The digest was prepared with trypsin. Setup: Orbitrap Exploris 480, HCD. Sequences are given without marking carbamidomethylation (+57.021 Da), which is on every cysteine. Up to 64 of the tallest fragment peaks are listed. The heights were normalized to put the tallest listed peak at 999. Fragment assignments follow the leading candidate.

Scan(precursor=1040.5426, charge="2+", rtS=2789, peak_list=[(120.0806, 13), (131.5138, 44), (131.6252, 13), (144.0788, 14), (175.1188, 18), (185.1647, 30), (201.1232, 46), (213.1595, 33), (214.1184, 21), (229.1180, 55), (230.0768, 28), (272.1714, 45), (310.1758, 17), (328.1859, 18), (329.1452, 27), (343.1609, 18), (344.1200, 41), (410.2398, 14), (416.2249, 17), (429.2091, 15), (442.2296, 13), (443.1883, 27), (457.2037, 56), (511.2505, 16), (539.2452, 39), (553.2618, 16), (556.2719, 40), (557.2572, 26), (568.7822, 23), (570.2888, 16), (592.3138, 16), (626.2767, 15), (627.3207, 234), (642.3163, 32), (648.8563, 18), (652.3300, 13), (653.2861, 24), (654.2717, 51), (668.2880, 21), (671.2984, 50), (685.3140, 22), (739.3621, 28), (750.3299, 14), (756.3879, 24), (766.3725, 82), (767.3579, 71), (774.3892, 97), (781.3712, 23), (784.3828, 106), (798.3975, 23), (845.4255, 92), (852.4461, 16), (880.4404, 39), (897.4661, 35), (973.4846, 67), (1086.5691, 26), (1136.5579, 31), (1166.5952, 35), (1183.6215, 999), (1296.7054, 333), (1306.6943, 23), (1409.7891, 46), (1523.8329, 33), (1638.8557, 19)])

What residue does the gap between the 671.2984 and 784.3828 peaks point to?
The two peaks differ by 113.0844; this matches leucine or isoleucine (L/I), residue mass 113.0841.

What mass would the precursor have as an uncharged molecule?
2079.071 Da; that is (m/z − 1.00728) times 2.

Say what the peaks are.
y1 +R: 175.1188
y2 +P: 272.1714
y4 +GS: 416.2249
y6 +PN: 627.3207
y7 +F: 774.3892
y8 +A: 845.4255
y9 +Q: 973.4846
y10 +L: 1086.5691
y11 +P: 1183.6215
y11^2: 592.3138
y12 +L: 1296.7054
y12^2: 648.8563
y13 +I: 1409.7891
y14 +N: 1523.8329
y15 +D: 1638.8557
b2 +EV: 229.1180
b3 +V: 328.1859
b4 +N: 442.2296
b5 +D: 557.2572
b6 +N: 671.2984
b7 +I: 784.3828
b8 +L: 897.4661
b12: 1306.6943
y11-NH3: 1166.5952
b3-H2O: 310.1758
b5-H2O: 539.2452
b6-H2O: 653.2861
b6-NH3: 654.2717
b7-H2O: 766.3725
b7-NH3: 767.3579
b8-NH3: 880.4404
a2: 201.1232
a7: 756.3879
internal VN: 214.1184
internal ND: 230.0768
internal VND: 329.1452
internal DNI: 343.1609
internal NDN: 344.1200
internal PLQA: 410.2398
internal VNDN: 443.1883
internal NDNI: 457.2037
imm(F): 120.0806

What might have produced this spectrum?
EVVNDNILPLQAFPNGSPR [0.99]

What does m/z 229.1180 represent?
m/z 229.1180, ion b2, the first 2 residues (EV), charge 1+.

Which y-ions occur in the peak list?
y1, y2, y4, y6, y7, y8, y9, y10, y11, y12, y13, y14 and y15.

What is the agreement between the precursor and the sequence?
The theoretical m/z is 1040.5447, which gives an error of -2.0 ppm.